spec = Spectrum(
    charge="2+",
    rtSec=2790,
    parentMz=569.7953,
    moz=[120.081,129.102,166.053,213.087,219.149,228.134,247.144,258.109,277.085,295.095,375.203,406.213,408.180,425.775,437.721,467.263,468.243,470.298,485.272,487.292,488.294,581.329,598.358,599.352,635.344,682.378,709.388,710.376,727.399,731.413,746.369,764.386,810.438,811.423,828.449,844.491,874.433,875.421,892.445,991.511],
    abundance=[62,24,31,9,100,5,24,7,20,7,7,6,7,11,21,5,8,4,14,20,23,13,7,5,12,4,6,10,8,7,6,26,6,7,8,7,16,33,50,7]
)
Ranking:
  FVQEKVLEM[Oxidation] (confidence 0.99)
Modifications: oxidation on M9
Mass error: +1.8 ppm
Explained intensity: 73%
Backbone bonds with an ion: 7 of 8
Protein: Ras-interacting protein 1 (RASIP1, Q5U651)
Position in protein: 659-667
Organism: Homo sapiens
Residues whose order the peaks leave open: K5-V6
Fragment ions: y1 166.053; y2 295.095; y3 408.180; y5 635.344; y6 764.386; y7 892.445; y8 991.511; b2 247.144; b3 375.203; b6 731.413; b7 844.491; y2-H2O 277.085; y6-H2O 746.369; y7-CH4SO 828.449; y7-H2O 874.433; y7-NH3 875.421; y7-H2O++ 437.721; a2 219.149; internal VQ 228.134; internal QE 258.109; internal EKVL 470.298; internal VQEK 485.272; immonium F 120.081

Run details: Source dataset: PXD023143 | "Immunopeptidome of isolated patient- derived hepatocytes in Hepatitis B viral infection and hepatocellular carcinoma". Species sampled: Homo sapiens. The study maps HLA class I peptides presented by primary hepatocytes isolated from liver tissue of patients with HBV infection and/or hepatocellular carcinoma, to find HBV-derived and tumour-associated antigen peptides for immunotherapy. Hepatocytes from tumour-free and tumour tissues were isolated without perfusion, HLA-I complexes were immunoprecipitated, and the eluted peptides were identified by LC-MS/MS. Conditions of this sample: extract: HLA-I bound peptides (immunoprecipitation). The samples were not digested with a protease. Measured on Orbitrap Fusion Lumos (HCD).